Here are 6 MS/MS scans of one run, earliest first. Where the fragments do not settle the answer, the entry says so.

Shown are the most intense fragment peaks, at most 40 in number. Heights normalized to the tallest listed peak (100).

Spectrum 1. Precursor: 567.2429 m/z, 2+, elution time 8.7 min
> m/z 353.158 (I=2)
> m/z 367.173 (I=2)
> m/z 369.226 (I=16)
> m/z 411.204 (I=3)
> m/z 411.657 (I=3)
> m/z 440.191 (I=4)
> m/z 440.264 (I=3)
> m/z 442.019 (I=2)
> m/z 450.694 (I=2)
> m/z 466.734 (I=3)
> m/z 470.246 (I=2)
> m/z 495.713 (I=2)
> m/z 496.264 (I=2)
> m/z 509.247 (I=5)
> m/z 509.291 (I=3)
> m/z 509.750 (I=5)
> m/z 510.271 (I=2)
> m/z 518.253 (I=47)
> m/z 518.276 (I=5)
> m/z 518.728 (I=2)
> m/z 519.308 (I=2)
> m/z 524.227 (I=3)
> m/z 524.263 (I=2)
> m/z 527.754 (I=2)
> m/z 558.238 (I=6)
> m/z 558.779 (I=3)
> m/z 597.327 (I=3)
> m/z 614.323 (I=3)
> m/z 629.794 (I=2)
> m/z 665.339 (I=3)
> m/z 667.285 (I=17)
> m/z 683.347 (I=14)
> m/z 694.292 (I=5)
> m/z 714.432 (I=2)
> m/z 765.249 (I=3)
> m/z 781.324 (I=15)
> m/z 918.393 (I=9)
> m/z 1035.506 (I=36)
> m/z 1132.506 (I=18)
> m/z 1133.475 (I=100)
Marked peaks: y3 +PPR 369.226, y6 +SAS(+79.97) 694.292, y7 +S 781.324, y8 +H 918.393, b4 353.158, b5 +S 440.191, b8 +SAS(+79.97) 765.249, y5-98 509.291, y7-98 683.347, y8-18^2 450.694, b8-98 667.285, precursor-98^2 518.253, precursor-18^2 558.238, precursor 1133.475
Proposed peptide: SGAHSSAS(+79.97)PPR [70%]; alternatively SGAHSS(+79.97)ASPPR [30%]
Too few site-determining ions to place the modification firmly.
Source protein: Negative elongation factor E (NELFE, P18615)
Protein's organism: Homo sapiens

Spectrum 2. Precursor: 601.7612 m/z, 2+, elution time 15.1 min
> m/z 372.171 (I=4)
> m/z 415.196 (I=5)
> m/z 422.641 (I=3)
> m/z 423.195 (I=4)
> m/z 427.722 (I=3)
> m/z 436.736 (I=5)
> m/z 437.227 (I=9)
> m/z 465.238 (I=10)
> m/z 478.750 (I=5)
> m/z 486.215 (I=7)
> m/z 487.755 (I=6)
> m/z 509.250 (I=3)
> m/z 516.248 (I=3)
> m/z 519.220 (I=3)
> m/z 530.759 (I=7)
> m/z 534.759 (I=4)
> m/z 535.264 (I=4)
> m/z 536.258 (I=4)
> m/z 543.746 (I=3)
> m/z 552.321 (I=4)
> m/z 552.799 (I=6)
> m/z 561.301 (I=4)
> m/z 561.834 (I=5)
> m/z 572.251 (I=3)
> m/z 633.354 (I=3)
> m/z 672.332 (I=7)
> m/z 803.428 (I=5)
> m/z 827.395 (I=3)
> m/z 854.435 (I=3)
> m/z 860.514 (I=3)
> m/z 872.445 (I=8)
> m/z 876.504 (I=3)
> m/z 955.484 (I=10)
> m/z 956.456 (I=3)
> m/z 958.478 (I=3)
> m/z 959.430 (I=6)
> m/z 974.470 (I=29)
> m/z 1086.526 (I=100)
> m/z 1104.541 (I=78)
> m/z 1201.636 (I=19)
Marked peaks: y4 561.301, y6 +IE 803.428, y5-18 672.332, y7-98 872.445, b4-98 415.196
Proposed peptide: MTS(+79.97)IEREEK [80%]; alternatively MT(+79.97)SIEREEK [10%]
Too few site-determining ions to place the modification firmly.
Source protein: Nucleosome-remodeling factor subunit BPTF (BPTF, Q12830)
Protein's organism: Homo sapiens

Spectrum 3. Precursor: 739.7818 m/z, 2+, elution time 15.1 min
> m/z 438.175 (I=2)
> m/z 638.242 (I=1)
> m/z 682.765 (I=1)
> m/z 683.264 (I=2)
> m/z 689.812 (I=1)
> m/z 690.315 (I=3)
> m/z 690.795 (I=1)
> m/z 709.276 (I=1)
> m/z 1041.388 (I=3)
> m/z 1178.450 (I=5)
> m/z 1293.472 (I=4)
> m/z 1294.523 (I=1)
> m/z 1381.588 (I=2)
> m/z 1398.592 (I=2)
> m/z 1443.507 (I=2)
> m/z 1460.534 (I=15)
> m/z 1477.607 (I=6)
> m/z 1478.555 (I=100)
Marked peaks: y4 709.276, y7 +SMN 1041.388, y8 +H 1178.450, y9 +D 1293.472, y10^2 +A 682.765, b4 438.175, b6-18 638.242, precursor-98^2 690.795, precursor 1478.555, y10^2 iso1 683.264
Proposed peptide: NADHSMNY(+79.97)QYR [55%]; alternatively NADHSMNYQY(+79.97)R [35%]
Too few site-determining ions to place the modification firmly.
Source protein: Interleukin enhancer-binding factor 3 (ILF3, Q12906)
Protein's organism: Homo sapiens

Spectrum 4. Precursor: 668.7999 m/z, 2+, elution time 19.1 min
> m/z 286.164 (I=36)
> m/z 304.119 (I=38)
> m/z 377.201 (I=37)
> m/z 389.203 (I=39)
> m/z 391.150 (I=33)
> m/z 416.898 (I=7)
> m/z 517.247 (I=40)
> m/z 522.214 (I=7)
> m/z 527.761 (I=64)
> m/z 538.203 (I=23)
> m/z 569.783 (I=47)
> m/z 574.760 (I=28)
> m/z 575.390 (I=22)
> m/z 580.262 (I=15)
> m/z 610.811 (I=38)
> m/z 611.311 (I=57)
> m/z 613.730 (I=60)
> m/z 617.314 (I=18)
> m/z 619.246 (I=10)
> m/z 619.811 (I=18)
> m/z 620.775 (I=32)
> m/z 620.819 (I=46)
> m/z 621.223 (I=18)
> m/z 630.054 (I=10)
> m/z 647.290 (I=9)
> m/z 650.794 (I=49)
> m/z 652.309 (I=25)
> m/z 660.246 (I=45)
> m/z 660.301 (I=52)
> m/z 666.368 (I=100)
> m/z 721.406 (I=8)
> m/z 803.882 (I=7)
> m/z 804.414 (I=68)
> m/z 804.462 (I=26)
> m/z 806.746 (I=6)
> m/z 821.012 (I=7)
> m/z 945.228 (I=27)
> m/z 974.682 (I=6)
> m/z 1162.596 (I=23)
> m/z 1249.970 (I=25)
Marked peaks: y6 666.368, y9^2 +ISS(+79.97) 517.247, y10^2 +D 574.760, b3 +TSD 304.119, precursor-98^2 619.811
Proposed peptide: TSDISS(+79.97)PIGSHR [70%]; alternatively TSDIS(+79.97)SPIGSHR [20%]
Too few site-determining ions to place the modification firmly.
Source protein: Zinc finger protein Rlf (RLF, Q13129)
Protein's organism: Homo sapiens

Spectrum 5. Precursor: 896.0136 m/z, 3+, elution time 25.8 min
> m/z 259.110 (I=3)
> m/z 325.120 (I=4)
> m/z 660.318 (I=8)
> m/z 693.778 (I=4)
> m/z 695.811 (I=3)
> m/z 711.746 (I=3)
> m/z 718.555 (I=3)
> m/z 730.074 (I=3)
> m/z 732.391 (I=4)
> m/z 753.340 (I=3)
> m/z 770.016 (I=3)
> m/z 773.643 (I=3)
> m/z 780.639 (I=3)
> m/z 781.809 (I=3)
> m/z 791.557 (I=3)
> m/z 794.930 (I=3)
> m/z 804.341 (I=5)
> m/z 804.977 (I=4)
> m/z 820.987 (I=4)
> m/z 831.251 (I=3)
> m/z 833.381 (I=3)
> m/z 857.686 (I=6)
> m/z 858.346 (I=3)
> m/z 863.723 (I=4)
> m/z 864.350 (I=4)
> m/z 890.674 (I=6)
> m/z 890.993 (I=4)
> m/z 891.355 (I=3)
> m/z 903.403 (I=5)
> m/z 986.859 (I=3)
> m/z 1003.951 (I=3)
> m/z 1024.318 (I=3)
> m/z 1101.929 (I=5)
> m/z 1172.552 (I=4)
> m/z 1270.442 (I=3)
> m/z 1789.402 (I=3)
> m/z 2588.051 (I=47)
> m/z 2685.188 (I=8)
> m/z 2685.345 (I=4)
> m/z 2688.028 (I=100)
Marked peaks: y11^2 660.318, y14^2 +RY(+79.97)S 903.403, y17^2 +DS(+79.97)D 1101.929, y20^3 +GSN 820.987, b21^2 1270.442
Proposed peptide: (-17.03)-QNGSNDS(+79.97)DRY(+79.97)SDNEEDSKIELK [25%]; alternatively (-17.03)-QNGSNDS(+79.97)DRYS(+79.97)DNEEDSKIELK [15%]; alternatively (-17.03)-QNGSNDS(+79.97)DRYSDNEEDS(+79.97)KIELK [5%]
Too few site-determining ions to place the modification firmly.

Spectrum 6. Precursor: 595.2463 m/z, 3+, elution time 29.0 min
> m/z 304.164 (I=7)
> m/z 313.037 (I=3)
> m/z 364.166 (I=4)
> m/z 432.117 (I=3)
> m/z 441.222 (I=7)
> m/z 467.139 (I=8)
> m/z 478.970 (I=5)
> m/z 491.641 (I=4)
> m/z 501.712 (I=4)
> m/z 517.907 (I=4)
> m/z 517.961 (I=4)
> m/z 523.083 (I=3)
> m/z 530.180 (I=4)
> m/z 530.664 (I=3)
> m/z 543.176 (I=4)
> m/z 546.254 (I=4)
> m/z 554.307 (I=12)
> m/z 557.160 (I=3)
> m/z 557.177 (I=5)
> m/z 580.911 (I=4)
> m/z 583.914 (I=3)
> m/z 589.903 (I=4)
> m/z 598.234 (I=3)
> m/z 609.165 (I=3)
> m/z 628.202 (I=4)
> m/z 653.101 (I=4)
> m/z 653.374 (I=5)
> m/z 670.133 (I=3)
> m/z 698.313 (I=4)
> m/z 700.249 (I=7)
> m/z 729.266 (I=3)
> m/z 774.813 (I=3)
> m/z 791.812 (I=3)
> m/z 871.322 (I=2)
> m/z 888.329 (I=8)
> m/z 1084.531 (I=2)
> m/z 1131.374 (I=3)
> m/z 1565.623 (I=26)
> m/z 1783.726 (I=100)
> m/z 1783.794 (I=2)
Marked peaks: y2 +ER 304.164, y3 +H 441.222, y4 +L 554.307, y5 +V 653.374, y11 1565.623, b5 700.249, b7 +ST 888.329, b8 +Y(+79.97) 1131.374, b8-18^2 557.177, precursor 1783.726, internal Y(+79.97)ST 432.117
Proposed peptide: AFTHY(+79.97)STY(+79.97)VLHER [95%]
Formula: C75H108N20O27P2
Precursor error: +0.2 ppm
Source protein: Zinc finger protein 460 (ZNF460, Q14592)
Protein's organism: Homo sapiens
Order taken from the database: A1-F2, T3-Y5, S6-T7, E12-R13

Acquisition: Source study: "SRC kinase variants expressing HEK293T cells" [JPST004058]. The biological source of the sample is Homo sapiens. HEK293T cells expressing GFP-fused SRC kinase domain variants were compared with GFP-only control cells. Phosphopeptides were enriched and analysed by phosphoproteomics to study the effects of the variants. The sample: strain: HEK293T; material: cell lysate; extract: TiO2 phosphopeptide enrichment. Proteins were digested with trypsin.